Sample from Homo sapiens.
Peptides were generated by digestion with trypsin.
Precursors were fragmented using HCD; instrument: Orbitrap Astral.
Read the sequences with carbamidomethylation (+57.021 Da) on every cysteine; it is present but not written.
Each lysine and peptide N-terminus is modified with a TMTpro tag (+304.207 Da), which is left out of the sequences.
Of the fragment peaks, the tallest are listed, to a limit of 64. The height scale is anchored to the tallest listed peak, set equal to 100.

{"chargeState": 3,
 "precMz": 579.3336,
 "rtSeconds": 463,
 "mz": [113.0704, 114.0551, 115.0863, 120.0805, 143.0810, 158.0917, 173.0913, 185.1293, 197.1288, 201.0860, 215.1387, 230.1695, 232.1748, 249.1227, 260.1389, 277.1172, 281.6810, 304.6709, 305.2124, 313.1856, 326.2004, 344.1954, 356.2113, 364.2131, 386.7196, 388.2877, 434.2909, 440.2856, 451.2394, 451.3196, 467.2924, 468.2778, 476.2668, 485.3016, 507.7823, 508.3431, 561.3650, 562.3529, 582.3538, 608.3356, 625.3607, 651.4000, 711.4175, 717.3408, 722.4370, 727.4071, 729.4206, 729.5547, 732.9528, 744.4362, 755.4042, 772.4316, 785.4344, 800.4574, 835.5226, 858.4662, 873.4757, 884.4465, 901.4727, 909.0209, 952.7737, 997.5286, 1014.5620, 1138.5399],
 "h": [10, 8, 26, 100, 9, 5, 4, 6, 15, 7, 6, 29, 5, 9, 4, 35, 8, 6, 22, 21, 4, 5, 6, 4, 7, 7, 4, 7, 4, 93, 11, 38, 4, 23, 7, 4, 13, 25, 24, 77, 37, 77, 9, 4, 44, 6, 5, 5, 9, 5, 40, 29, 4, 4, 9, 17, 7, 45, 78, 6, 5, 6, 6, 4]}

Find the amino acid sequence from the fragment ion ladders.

The precursor has m/z 579.3336 and charge 3+, which gives a neutral mass of 1734.979 Da.

y ladder, read from the C-terminal end, beginning with water plus a proton (19.018):
y1 451.3196: +432.3018 = K(+304.21)
y3 651.4000: +200.0804 = a gap, perhaps A + E
y4 722.4370: +71.0370 = A
y5 835.5226: +113.0856 = L/I
Spacing between the final y ion and MH+: 900.46 = an unresolved gap

From a start of one proton (1.007), the b ions read from the N-terminal end:
b1 468.2778: +467.2705 = Y with the terminal +304.21
b2 625.3607: +157.0829 = R(+0.98)
b3 772.4316: +147.0709 = F
b4 901.4727: +129.0411 = E
b5 1014.5620: +113.0893 = L/I

Sequence with mass gaps: YR(cit)FELA{200.0804}K. L is written for L/I.

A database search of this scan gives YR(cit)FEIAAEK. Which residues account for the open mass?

- AE: calculated 200.080, observed 200.0804
The peptide's calculated mass is 1734.980 Da.

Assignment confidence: probable
Peaks accounted for:
y1	451.32
y3	651.40
y3++	326.20
y4	722.44
y5	835.52
b1	468.28
b2	625.36
b2++	313.19
b3	772.43
b3++	386.72
b4	901.47
b4++	451.24
b5	1014.56
b5++	507.78
y1-NH3	434.29
y2-H2O	562.35
y2-H2O++	281.68
b2-NH3	608.34
b2-NH3++	304.67
b3-NH3	755.40
b4-NH3	884.45
b5-NH3	997.53
a1	440.29
a3	744.44
a4	873.48
internal-AA-CO	115.09
internal-AA	143.08
internal-AE-CO	173.09
internal-IA	185.13
internal-AE	201.09
internal-FE-CO	249.12
internal-FE	277.12
imm F	120.08
tag ion	305.21